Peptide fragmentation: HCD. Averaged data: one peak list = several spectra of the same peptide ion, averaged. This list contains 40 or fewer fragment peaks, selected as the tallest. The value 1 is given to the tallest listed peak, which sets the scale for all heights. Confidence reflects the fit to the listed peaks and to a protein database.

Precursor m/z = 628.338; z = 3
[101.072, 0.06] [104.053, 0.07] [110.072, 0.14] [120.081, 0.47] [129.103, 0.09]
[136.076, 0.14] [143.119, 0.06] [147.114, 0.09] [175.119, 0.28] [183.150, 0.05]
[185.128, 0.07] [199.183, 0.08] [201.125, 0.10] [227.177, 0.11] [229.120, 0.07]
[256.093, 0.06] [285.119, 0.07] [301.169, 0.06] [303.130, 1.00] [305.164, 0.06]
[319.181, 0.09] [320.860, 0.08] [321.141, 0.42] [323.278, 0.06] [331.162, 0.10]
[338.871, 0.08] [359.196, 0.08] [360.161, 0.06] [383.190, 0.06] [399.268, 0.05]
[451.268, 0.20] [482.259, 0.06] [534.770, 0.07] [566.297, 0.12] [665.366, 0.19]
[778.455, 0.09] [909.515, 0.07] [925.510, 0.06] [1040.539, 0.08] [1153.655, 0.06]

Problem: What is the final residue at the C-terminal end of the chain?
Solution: Residue: arginine (R).

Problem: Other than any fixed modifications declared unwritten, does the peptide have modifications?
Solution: No, none.

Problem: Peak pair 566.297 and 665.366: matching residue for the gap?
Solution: A residue mass of 99.068, that of valine (V), matches the observed gap of 99.069.

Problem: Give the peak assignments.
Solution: 175.119 y1 +R, 451.268 y3 +YL, 566.297 y4 +D, 665.366 y5 +V, 778.455 y6 +I, 925.510 y7 +F, 1040.539 y8 +D, 227.177 b2 +IL, 482.259 b5-H2O, 199.183 a2, 360.161 internal MLD, 104.053 immonium M, 120.081 immonium F, 136.076 immonium Y

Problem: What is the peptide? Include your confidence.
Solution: ILADSVMLDFIVDYLR (99%)

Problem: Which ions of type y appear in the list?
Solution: y1, y3, y4, y5, y6, y7 and y8.

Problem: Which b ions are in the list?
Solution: b2.

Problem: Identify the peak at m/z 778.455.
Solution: Ion y6 is the peak at m/z 778.455: the last 6 residues (IVDYLR), charge 1+.